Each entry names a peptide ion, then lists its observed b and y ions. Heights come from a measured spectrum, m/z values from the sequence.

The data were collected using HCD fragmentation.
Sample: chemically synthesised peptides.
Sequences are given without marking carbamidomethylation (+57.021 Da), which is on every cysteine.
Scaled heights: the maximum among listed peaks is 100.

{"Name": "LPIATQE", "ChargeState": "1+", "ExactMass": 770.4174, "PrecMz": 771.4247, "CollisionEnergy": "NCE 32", "mz": [211.1441,276.1190,324.2282,377.1667,395.2653,448.2038,496.3130,624.3715,658.3406], "ab": [100,29,45,22,74,15,31,18,40], "ion": ["b2","y2","b3","y3","b4","y4","b5","b6","y6"]}

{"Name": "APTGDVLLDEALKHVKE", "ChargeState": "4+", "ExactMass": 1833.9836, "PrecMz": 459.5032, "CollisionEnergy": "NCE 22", "mz": [169.0972,276.1554,356.8610,394.5557,412.7531,432.2504,442.1932,477.2744,512.2827,534.7878,541.2617,556.3052,588.6561,591.3299,640.3777,647.8719,654.3457,754.9196,783.4303], "ab": [2,3,2,13,3,10,11,8,2,54,43,7,12,100,1,16,16,2,1], "ion": ["b2","y2","y9^3","y10^3","y7^2","y11^3","b5","y8^2","y4","y9^2","b6","y15^3","y16^3","y10^2","y5","y11^2","b7","y13^2","y14^2"]}

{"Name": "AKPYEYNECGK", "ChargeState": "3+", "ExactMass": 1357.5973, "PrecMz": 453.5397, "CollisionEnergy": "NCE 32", "mz": [147.1128,200.1394,204.1343,247.1074,295.1526,297.1921,304.1288,364.1649,385.6605,460.2554,493.2075,580.2399,589.2980,607.2504,644.2874,752.3614,770.3138,899.3564,1062.4197], "ab": [14,31,43,13,5,1,2,91,2,8,60,11,24,100,4,5,38,17,13], "ion": ["y1","b2","y2","y4^2","b5^2","b3","y5^2","y3","y6^2","b4","y4","y9^2","b5","y5","y10^2","b6","y6","y7","y8"]}

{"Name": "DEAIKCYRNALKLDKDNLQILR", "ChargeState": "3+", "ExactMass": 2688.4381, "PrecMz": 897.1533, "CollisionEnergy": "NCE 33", "mz": [175.1190,245.0768,288.2030,316.1139,401.2871,429.1980,500.3009,518.7477,529.3456,557.8144,611.2877,614.3564,642.4297,667.8297,678.4039,717.3236,731.8772,734.9459,756.4727,770.4645,788.4193,845.9327,871.4996,905.5365,909.9802,967.4937,987.0682,999.5945,1024.5151,1067.0835,1114.6215,1131.1310,1187.6730,1201.6284,1221.5681,1223.1915,1227.7056,1258.1705,1334.6521,1355.8005,1462.7471], "ab": [30,69,7,100,6,7,12,2,10,6,12,10,10,12,14,3,30,4,42,2,22,26,40,7,7,9,10,41,4,39,41,53,13,4,3,6,28,3,7,7,2], "ion": ["y1","b2","y2","b3","y3","b4","y8^2","b8^2","y4","y9^2","b10^2","y10^2","y5","b11^2","y11^2","b6","b12^2","y12^2","y6","y13^2","b13^2","b14^2","y7","y15^2","b15^2","b16^2","y16^2","y8","b17^2","y17^2","y9","y18^2","y19^2","b20^2","b10","y20^2","y10","b21^2","b11","y11","b12"]}

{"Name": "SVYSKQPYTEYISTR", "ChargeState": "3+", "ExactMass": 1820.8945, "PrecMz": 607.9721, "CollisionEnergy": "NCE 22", "mz": [187.1077,276.1666,320.1767,350.1711,363.1987,395.7083,435.2218,437.2031,476.2827,527.7639,565.2798,592.2852,629.3091,639.3461,673.8168,693.3566,736.8726,768.3887,818.4043,869.4363,953.4727,1129.5524,1183.5630,1257.6110], "ab": [32,1,2,3,11,2,3,1,11,2,6,3,1,14,2,10,17,8,100,13,2,8,2,2], "ion": ["b2","y2","y5^2","b3","y3","b7^2","y7^2","b4","y4","b9^2","y9^2","b10^2","y10^2","y5","b11^2","b6","y12^2","y6","y13^2","y7","b8","y9","b10","y10"]}

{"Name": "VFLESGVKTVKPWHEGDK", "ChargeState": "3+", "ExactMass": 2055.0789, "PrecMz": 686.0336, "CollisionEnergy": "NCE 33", "mz": [147.1128,247.1441,319.1612,360.2282,434.7010,448.2038,498.7485,585.2627,662.8541,740.8990,771.3420,784.4150,848.9363,868.3948,905.4783,961.5353,979.0125,996.4897,1095.5582,1196.6058,1324.7008,1480.7906], "ab": [26,69,12,5,10,21,5,22,9,12,5,52,62,71,100,6,30,21,10,30,18,4], "ion": ["y1","b2","y3","b3","y7^2","y4","y8^2","y5","y11^2","y13^2","y6","y14^2","y15^2","y7","y16^2","b9","y17^2","y8","y9","y10","y11","y13"]}

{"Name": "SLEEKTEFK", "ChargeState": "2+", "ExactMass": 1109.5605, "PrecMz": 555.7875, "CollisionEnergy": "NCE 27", "mz": [147.1128,201.1234,294.1812,330.1660,391.2082,423.2238,455.7295,459.2086,512.2715,524.2715,587.3035,652.3665,688.3512,781.4091,817.3938,910.4517,964.4622], "ab": [28,77,78,19,3,4,46,10,33,26,5,24,5,45,34,100,11], "ion": ["y1","b2","y2","b3","y6^2","y3","y7^2","b4","y8^2","y4","b5","y5","b6","y6","b7","y7","b8"]}

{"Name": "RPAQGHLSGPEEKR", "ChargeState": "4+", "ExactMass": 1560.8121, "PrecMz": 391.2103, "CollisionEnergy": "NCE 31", "mz": [152.1106,175.1190,216.6319,254.1611,302.1631,303.2139,324.1722,325.1983,329.6796,351.5210,358.1903,370.5281,380.7143,401.7063,424.2303,432.2565,452.7410,458.2484,463.2408,469.2443,501.2674,510.2783,526.7778,555.2885,561.2991,565.7887,630.3100,647.3372,654.8364,658.3519,703.3628,715.3734,760.4213,802.4053,847.4533,904.4748,915.4894], "ab": [2,27,9,8,4,33,45,9,25,8,22,2,17,28,18,37,100,12,4,4,6,34,3,2,27,8,5,31,2,7,1,12,4,18,2,3,4], "ion": ["y2^2","y1","y3^2","b2","b9^3","y2","b6^2","b3","y5^2","y9^3","y6^2","y10^3","b7^2","y7^2","b8^2","y3","b9^2","y8^2","b13^3","y13^3","b10^2","b5","y9^2","y10^2","y4","b11^2","b12^2","b6","y12^2","y5","y13^2","y6","b7","y7","b8","b9","y8"]}